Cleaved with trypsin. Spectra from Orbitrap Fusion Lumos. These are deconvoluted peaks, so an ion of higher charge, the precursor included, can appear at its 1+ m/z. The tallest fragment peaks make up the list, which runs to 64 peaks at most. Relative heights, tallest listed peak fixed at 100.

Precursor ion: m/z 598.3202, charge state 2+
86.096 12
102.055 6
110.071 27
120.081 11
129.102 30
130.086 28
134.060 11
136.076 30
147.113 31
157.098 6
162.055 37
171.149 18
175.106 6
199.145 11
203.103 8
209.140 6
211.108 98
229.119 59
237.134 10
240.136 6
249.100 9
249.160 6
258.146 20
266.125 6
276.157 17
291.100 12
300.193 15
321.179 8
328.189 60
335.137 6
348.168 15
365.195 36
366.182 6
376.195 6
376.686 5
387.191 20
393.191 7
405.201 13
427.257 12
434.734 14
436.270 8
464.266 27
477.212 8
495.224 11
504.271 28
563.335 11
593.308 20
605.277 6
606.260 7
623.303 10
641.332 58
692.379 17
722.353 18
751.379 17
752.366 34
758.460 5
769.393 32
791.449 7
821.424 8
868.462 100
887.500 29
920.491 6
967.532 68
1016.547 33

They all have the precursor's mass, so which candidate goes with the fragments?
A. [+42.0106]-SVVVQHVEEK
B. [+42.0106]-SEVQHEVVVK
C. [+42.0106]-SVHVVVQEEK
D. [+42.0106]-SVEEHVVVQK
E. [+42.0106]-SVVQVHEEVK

Candidate A, [+42.0106]-SVVVQHVEEK. Matched b and y fragment ions: 15 for A, 1 for B, 8 for C, 3 for D and 10 for E.

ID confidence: 0.99
Ions assigned:
y1 147.113
y2 276.157
y3 405.201
y4 504.271
y5 641.332
y6 769.393
y7 868.462
y7^2+ 434.734
y8 967.532
b2 229.119
b3 328.189
b4 427.257
b6 692.379
b7 791.449
b8 920.491
y1-H2O 129.102
y1-NH3 130.086
y2-H2O 258.146
y3-H2O 387.191
y6-H2O 751.379
y6-NH3 752.366
y6-H2O^2+ 376.195
y6-NH3^2+ 376.686
b2-H2O 211.108
a1 102.055
a3 300.193
internal-VV-CO 171.149
internal-VV 199.145
internal-HV-CO 209.140
internal-HV 237.134
internal-QH 266.125
internal-HVE-H2O 348.168
internal-VQH 365.195
internal-HVE 366.182
internal-VVQH 464.266
internal-HVEE 495.224
imm H 110.071